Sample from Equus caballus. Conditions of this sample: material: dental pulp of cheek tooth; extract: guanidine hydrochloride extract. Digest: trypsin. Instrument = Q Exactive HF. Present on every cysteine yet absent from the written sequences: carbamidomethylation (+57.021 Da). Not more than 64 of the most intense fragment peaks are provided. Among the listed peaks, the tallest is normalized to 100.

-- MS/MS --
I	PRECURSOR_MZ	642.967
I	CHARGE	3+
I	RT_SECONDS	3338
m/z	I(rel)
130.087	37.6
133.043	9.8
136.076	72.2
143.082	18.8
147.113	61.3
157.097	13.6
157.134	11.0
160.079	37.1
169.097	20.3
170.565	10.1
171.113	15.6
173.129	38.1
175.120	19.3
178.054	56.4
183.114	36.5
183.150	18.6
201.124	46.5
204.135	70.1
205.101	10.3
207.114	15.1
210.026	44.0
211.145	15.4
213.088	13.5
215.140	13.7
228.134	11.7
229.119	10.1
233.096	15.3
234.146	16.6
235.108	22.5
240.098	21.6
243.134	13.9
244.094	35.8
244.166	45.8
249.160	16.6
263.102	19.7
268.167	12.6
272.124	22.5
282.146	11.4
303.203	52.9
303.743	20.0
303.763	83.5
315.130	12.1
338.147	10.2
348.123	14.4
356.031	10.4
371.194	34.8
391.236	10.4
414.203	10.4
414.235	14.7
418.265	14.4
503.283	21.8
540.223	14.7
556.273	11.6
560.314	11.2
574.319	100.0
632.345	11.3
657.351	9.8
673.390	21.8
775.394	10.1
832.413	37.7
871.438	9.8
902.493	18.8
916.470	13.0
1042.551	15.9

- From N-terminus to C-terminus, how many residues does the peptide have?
  It has 18 residues.

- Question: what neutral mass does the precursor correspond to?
  The m/z less the proton mass (1.00728), all multiplied by 3, is 1925.879 Da.

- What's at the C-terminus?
  Lysine, K.

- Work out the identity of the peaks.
  130.087 y1-NH3 | 147.113 y1 | 204.135 y2 | 205.101 a2 | 233.096 b2 | 272.124 internal-AAE | 303.203 y3 | 315.130 internal-QAD | 348.123 b3 | 371.194 internal-VAAE | 414.235 y4-H2O | 503.283 y5 | 574.319 y6 | 673.390 y7 | 916.470 y9

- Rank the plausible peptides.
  {"MTDSFTEQADQVAAEVGK": "99%"}